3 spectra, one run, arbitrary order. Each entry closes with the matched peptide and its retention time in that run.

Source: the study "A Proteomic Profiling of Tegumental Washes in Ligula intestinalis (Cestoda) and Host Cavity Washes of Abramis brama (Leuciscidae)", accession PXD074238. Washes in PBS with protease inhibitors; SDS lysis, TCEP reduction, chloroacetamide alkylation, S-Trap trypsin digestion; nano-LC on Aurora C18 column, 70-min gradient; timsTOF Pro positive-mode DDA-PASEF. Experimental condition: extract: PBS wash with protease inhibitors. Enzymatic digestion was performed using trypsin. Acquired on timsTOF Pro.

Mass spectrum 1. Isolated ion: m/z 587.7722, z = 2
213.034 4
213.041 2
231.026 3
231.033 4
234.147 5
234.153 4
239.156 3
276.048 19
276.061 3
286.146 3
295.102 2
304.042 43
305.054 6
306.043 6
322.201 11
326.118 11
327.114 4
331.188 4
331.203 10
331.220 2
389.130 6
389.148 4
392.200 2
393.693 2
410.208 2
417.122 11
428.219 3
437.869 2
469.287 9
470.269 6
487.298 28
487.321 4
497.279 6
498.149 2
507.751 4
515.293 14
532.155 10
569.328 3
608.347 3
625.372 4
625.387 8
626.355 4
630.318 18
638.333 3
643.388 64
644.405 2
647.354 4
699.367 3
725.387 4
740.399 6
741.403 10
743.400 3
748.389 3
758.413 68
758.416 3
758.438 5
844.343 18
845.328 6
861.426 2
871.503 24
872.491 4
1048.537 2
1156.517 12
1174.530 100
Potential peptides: {"C(pyrocam)C(cam)LDGVRPSK": 0.90}
Assigned peaks:
y(2)+: 234.15
a(2)+: 276.05
b(2)+: 304.04
y(6)++: 322.20
y(3)+: 331.20
a(3)+: 389.13
internal C(cam)LD: 389.15
b(3)+: 417.12
y(4)-H2O+: 469.29
y(4)-NH3+: 470.27
y(4)+: 487.30
y(9)-NH3++: 507.75
b(4)+: 532.16
y(6)-H2O+: 625.37
y(6)-NH3+: 626.36
y(6)+: 643.39
y(7)-H2O+: 740.40
y(7)-NH3+: 741.40
y(7)+: 758.42
b(7)+: 844.34
y(8)+: 871.50
parent+: 1174.53
Recorded at 28.5 min

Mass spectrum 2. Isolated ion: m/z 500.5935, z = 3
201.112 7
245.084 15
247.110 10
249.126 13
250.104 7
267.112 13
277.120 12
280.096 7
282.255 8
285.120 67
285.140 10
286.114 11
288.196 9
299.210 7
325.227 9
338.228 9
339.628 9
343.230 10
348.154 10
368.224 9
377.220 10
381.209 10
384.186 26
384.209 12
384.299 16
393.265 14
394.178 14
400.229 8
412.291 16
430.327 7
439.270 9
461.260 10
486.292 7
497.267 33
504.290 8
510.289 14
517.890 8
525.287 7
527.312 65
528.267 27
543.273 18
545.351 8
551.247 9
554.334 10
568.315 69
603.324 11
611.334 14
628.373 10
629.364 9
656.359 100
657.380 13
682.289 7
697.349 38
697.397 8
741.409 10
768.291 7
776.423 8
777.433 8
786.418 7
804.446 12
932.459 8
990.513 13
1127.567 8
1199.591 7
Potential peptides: {"KIGIDEFEALVHE": 0.99}
Assigned peaks:
y(2)-H2O+: 267.11
internal EF: 277.12
y(2)+: 285.12
b(3)+: 299.21
internal FEA: 348.15
y(3)+: 384.19
a(4)+: 384.30
b(4)+: 412.29
y(4)+: 497.27
b(5)-NH3+: 510.29
b(5)+: 527.31
y(5)+: 568.32
b(6)+: 656.36
y(6)+: 697.35
b(7)-NH3+: 786.42
b(8)+: 932.46
Recorded at 56.3 min

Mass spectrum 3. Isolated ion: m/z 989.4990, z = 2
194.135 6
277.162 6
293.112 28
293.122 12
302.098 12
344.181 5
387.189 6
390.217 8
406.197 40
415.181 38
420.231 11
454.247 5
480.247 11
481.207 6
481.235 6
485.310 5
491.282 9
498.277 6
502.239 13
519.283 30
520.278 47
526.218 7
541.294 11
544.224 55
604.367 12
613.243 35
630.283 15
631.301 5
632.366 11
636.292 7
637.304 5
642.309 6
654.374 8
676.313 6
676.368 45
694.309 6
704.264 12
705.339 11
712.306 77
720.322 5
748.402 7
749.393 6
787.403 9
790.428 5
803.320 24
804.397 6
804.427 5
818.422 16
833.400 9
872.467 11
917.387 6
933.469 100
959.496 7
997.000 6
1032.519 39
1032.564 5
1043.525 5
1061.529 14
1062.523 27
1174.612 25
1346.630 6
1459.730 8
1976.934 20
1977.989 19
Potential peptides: {"YELLIN(deam)AQPMQPVADFK": 0.95}
Assigned peaks:
b(2)+: 293.11
b(3)+: 406.20
y(4)+: 480.25
b(4)+: 519.28
a(5)+: 604.37
b(5)+: 632.37
y(6)+: 676.37
y(7)-NH3+: 787.40
y(7)+: 804.43
b(7)+: 818.42
y(9)+: 1032.52
b(9)+: 1043.53
y(12)+: 1346.63
y(13)+: 1459.73
parent+: 1977.99
Recorded at 62.0 min